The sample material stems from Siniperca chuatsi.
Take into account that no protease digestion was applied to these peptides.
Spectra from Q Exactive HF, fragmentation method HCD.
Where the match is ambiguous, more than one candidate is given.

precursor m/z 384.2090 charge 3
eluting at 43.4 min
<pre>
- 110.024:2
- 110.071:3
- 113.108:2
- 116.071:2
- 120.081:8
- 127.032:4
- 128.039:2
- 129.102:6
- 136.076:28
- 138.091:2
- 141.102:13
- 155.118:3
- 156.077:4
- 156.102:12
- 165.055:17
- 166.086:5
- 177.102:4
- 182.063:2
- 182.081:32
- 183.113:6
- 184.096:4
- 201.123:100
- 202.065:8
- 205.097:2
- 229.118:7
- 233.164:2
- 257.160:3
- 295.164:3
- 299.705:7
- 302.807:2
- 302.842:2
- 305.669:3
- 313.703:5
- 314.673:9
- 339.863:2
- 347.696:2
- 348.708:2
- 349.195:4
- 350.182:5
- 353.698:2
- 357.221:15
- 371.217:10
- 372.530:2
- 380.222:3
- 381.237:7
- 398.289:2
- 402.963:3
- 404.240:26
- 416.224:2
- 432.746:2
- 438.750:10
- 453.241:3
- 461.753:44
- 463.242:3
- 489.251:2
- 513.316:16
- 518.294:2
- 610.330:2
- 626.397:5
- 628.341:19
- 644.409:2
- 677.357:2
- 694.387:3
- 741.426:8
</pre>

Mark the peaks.
| m/z | ion |
|---|---|
| 201.123 | a(2) |
| 461.753 | y(7)²⁺ |
| 182.081 | y(1) |
| 136.076 | Imm-Y |
| 404.240 | y(6)²⁺ |
| 513.316 | internal DIRK |
| 371.217 | b(6)²⁺ |
| 741.426 | b(6) |
| 229.118 | b(2) |
| 453.241 | y(7)-NH3²⁺ |
| 694.387 | y(5) |
| 295.164 | y(2) |
| 518.294 | y(8)²⁺ |
| 398.289 | internal IRK |
| 347.696 | y(5)²⁺ |
| 677.357 | y(5)-NH3 |

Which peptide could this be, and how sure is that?
#1 DIDIRKDLY, probability 0.99